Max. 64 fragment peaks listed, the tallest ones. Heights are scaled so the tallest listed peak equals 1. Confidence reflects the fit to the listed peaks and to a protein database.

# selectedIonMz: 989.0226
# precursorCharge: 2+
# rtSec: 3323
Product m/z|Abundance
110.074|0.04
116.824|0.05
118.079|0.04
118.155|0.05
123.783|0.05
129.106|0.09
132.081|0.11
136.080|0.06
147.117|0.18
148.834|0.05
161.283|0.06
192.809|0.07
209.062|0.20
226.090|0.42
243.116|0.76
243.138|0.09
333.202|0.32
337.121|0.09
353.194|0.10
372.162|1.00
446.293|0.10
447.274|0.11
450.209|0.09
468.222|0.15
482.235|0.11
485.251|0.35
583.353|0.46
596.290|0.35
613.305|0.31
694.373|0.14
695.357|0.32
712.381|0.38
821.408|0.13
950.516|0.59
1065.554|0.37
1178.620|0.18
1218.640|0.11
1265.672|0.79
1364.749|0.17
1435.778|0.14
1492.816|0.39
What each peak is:
1178.620: y_9
Peptide candidates: {"NKELGAVSLDGYFHLWK": "60%", "DNNIRVIGERYHLSYK": "5%", "other": "35%"}
Neutral mass: 1976.031 Da

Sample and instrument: Sample from Homo sapiens. The proteins underwent trypsin digestion. Fragment ions were generated by HCD.